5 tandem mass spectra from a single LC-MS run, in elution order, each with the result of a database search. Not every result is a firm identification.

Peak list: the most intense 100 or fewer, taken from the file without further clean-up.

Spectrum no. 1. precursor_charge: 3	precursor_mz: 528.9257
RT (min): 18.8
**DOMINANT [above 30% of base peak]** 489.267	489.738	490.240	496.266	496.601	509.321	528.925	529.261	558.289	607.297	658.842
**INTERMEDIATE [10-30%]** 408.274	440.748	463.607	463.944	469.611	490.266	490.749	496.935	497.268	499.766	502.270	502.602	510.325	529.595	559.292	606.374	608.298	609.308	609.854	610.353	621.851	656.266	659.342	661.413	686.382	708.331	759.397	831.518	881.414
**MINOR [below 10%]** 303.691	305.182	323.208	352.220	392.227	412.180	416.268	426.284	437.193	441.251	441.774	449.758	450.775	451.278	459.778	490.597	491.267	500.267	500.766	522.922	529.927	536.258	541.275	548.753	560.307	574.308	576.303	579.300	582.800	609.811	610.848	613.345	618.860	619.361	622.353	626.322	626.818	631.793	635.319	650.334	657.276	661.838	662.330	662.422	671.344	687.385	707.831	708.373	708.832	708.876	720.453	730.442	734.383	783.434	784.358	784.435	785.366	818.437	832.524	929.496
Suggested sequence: no reliable match

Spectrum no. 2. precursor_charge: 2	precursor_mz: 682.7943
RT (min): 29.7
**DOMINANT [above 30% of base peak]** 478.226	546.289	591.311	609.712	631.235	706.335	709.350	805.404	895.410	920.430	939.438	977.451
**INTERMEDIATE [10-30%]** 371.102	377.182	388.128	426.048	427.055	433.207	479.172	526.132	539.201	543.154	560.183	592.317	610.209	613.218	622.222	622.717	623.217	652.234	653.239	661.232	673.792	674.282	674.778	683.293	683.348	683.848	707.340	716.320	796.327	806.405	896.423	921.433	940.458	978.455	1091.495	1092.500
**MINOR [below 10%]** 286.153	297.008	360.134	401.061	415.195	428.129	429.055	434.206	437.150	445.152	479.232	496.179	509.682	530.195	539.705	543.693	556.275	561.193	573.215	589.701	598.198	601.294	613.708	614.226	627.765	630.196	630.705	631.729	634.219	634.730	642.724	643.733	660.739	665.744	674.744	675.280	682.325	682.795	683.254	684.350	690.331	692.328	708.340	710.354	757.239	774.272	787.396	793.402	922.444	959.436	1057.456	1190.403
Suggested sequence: (+27.99)-MNNGDVDLTSDR (likely)
Fragment assignments: 377.182 is y3, 478.226 is y4, 591.311 is y5, 706.335 is y6, 805.404 is y7, 920.430 is y8, 977.451 is y9, 1091.495 is y10, 388.128 is b3, 445.152 is b4, 560.183 is b5, 774.272 is b7, 787.396 is y7-H2O, 959.436 is y9-H2O, 371.102 is b3-NH3, 543.154 is b5-NH3, 757.239 is b7-NH3, 360.134 is a3, 673.792 is precursor-H2O++, 674.282 is precursor-NH3++, 682.795 is precursor++, 479.232 is y4 iso1, 592.317 is y5 iso1, 674.778 is precursor-NH3++ iso1, 675.280 is precursor-NH3++ iso2, 707.340 is y6 iso1, 708.340 is y6 iso2, 806.405 is y7 iso1, 921.433 is y8 iso1, 922.444 is y8 iso2, 978.455 is y9 iso1, 1092.500 is y10 iso1

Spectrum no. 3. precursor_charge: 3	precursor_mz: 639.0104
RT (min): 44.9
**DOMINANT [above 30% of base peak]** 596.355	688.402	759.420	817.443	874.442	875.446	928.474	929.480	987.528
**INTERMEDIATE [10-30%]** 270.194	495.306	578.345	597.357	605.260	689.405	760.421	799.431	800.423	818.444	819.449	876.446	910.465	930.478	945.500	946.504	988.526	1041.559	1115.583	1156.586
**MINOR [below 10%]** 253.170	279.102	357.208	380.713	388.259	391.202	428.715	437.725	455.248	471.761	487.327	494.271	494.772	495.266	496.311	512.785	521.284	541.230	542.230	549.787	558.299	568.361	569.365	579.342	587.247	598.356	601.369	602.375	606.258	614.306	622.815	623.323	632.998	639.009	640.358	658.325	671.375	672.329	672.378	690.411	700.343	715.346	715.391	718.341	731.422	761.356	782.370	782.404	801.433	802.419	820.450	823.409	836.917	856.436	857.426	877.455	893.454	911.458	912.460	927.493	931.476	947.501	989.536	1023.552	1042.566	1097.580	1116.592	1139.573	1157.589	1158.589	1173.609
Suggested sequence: LRPQTYDLQ(-17.03)ESNVQLK (likely)
Fragment assignments: 388.259 is y3, 487.327 is y4, 601.369 is y5, 688.402 is y6, 817.443 is y7, 928.474 is y8, 1041.559 is y9, 521.284 is y9++, 1156.586 is y10, 823.409 is y14++, 270.194 is b2, 495.306 is b4, 596.355 is b5, 759.420 is b6, 874.442 is b7, 437.725 is b7++, 987.528 is b8, 494.271 is b8++, 549.787 is b9++, 614.306 is b10++, 671.375 is y6-NH3, 799.431 is y7-H2O, 800.423 is y7-NH3, 910.465 is y8-H2O, 1023.552 is y9-H2O, 1139.573 is y10-NH3, 253.170 is b2-NH3, 578.345 is b5-H2O, 856.436 is b7-H2O, 857.426 is b7-NH3, 428.715 is b7-H2O++, 568.361 is a5, 731.422 is a6, 632.998 is precursor-H2O+++, 639.009 is precursor+++, 605.260 is int(PQTYD), 718.341 is int(PQTYDL), 494.772 is b8++ iso1, 496.311 is b4 iso1, 569.365 is a5 iso1, 597.357 is b5 iso1, 598.356 is b5 iso2, 602.375 is y5 iso1, 606.258 is int(PQTYD) iso1, 689.405 is y6 iso1, 690.411 is y6 iso2, 760.421 is b6 iso1, 801.433 is y7-NH3 iso1, 818.444 is y7 iso1, 819.449 is y7 iso2, 820.450 is y7 iso3, 875.446 is b7 iso1, 876.446 is b7 iso2, 877.455 is b7 iso3, 929.480 is y8 iso1, 930.478 is y8 iso2, 931.476 is y8 iso3, 988.526 is b8 iso1, 989.536 is b8 iso2, 1042.566 is y9 iso1, 1157.589 is y10 iso1, 1158.589 is y10 iso2

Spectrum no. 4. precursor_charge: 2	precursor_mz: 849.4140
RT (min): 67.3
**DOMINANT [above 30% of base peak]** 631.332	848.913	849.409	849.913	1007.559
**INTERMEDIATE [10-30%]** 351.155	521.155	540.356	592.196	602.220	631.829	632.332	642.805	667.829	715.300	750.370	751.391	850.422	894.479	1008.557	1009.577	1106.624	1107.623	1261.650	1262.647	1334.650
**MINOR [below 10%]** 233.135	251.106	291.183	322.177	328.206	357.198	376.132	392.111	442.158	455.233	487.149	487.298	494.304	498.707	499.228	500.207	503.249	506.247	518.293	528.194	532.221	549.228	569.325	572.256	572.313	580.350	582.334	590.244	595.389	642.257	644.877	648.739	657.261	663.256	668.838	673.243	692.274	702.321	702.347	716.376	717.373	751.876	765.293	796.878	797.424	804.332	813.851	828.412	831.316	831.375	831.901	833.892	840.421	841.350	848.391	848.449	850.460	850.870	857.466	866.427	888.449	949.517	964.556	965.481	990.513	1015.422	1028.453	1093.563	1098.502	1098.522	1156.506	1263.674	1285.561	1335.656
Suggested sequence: M(+15.99)EDEAVLDR(+0.98)GASFLK (very likely)
Fragment assignments: 494.304 is y4, 894.479 is y8, 1007.559 is y9, 1106.624 is y10, 392.111 is b3, 521.155 is b4, 592.196 is b5, 804.332 is b7, 990.513 is y9-NH3, 528.194 is b5-CH4SO, 673.243 is b6-H2O, 849.409 is precursor++, 849.913 is precursor++ iso1, 850.422 is precursor++ iso2, 1008.557 is y9 iso1, 1107.623 is y10 iso1

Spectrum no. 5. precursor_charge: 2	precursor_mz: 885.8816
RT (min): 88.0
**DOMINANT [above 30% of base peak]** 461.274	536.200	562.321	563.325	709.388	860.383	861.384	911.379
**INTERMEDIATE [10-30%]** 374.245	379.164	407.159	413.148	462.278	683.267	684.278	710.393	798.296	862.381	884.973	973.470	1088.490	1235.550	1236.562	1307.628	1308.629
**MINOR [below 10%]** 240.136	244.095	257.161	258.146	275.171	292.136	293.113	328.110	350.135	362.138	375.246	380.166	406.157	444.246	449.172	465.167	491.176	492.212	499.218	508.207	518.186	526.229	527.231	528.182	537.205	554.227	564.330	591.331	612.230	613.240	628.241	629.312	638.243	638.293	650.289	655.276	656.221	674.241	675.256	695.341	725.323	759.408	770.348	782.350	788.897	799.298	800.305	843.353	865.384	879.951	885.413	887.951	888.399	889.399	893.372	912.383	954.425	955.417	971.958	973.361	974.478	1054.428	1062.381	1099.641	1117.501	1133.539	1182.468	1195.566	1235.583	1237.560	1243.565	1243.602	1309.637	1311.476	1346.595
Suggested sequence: DAGYEFDIC(+47.98)FTSVQK (very likely)
Fragment assignments: 275.171 is y2, 374.245 is y3, 461.274 is y4, 562.321 is y5, 709.388 is y6, 860.383 is y7, 973.470 is y8, 1088.490 is y9, 1235.550 is y10, 244.095 is b3, 407.159 is b4, 536.200 is b5, 683.267 is b6, 798.296 is b7, 911.379 is b8, 1062.381 is b9, 257.161 is y2-H2O, 258.146 is y2-NH3, 444.246 is y4-NH3, 843.353 is y7-NH3, 1346.595 is y11-H2O, 518.186 is b5-H2O, 893.372 is b8-H2O, 379.164 is a4, 508.207 is a5, 655.276 is a6, 293.113 is int(YE), 350.135 is int(GYE), 375.246 is y3 iso1, 380.166 is a4 iso1, 462.278 is y4 iso1, 537.205 is b5 iso1, 563.325 is y5 iso1, 564.330 is y5 iso2, 710.393 is y6 iso1, 799.298 is b7 iso1, 800.305 is b7 iso2, 861.384 is y7 iso1, 862.381 is y7 iso2, 912.383 is b8 iso1, 974.478 is y8 iso1, 1236.562 is y10 iso1, 1237.560 is y10 iso2

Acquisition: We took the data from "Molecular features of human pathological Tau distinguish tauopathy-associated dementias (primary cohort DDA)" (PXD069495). Organism: Homo sapiens. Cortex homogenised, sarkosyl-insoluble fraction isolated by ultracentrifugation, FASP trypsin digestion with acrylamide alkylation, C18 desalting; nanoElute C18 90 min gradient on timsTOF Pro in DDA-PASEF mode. Conditions of this sample: material: cerebral cortex; clinical group: Alzheimer disease; extract: sarkosyl-insoluble fraction. Proteolysis was carried out with trypsin. The instrument was timsTOF Pro.